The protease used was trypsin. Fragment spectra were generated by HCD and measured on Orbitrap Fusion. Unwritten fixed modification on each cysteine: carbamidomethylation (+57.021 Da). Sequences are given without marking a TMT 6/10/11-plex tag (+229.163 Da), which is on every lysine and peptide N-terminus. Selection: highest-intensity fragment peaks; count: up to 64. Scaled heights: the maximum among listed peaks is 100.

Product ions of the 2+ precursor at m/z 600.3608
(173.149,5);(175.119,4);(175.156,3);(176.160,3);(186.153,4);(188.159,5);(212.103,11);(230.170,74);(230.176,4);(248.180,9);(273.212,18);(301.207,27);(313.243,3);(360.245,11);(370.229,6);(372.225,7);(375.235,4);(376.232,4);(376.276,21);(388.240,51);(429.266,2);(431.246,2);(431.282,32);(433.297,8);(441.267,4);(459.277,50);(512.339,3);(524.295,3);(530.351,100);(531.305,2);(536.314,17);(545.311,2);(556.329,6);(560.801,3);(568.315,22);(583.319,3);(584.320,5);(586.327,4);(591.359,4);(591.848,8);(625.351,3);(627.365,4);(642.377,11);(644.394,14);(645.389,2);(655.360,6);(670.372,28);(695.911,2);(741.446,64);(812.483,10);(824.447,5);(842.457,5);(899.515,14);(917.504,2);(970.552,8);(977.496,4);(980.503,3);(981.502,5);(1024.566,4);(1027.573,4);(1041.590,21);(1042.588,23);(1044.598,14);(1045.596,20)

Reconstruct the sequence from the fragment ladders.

The uncharged mass of the precursor at m/z 600.3608 (2+) is 1198.707 Da.

Here is the y series, read from the C-terminus and starting from water plus a proton (19.018):
y1 376.276: +357.258 = K(+229.16)
y2 433.297: +57.021 = G
y3 530.351: +97.054 = P
y4 644.394: +114.043 = N
y5 741.446: +97.052 = P
y6 812.483: +71.037 = A
y7 899.515: +87.032 = S
Difference between MH+ and the last y ion: 300.20 = A with the terminal +229.16

We read the b series from the N-terminus, starting from a proton (1.007):
b1 301.207: +300.200 = A with the terminal +229.16
b2 388.240: +87.033 = S
b3 459.277: +71.037 = A
b4 556.329: +97.052 = P
b5 670.372: +114.043 = N
b7 824.447: +154.075 = a gap (could be G + P, in either order)
MH+ less water exceeds the last b ion by 357.26, corresponding to K(+229.16)

This spectrum was matched to ASAPNPGK, which has a computed mass of 1198.708 Da.

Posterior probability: 0.99
Peak annotations:
mz,ion
212.103,int(PN)
230.170,whole tag
273.212,a1
301.207,b1
360.245,a2
370.229,b2-18
376.276,y1
388.240,b2
431.282,a3
433.297,y2
441.267,b3-18
459.277,b3
512.339,y3-18
530.351,y3
556.329,b4
591.359,precursor-18^2
591.848,precursor-17^2
627.365,y4-17
642.377,a5
644.394,y4
670.372,b5
741.446,y5
812.483,y6
824.447,b7
899.515,y7